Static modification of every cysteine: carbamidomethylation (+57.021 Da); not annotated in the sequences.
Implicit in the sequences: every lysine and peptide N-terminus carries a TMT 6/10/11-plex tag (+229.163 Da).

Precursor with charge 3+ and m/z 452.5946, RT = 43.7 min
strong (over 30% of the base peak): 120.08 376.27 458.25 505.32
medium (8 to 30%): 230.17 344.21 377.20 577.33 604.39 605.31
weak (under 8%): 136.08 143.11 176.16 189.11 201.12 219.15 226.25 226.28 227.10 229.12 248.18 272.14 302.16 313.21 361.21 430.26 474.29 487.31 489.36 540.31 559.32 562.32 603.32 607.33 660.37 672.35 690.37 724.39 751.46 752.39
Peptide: NNFFVEK
Estimated probability: 0.99
Calculated monoisotopic mass: 1354.7651 Da | Matched intensity: 77% | Source protein: Ubiquitin carboxyl-terminal hydrolase 39 (USP39, Q53GS9) | Organism: Homo sapiens
Assigned peaks:
120.08 → imm F
201.12 → VE-28 internal
229.12 → VE internal
230.17 → cleaved tag
344.21 → b1
376.27 → y1
430.26 → a2
458.25 → b2
487.31 → y2-18
505.32 → y2
577.33 → a3
604.39 → y3
724.39 → a4
751.46 → y4
752.39 → b4

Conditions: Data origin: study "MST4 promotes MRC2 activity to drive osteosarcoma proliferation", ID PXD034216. The sample was sourced from Homo sapiens. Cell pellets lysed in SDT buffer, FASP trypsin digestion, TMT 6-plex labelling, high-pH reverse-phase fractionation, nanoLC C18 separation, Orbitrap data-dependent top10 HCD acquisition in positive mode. The sample was digested using trypsin. The measurements used Orbitrap Fusion as the mass spectrometer and HCD for fragmentation.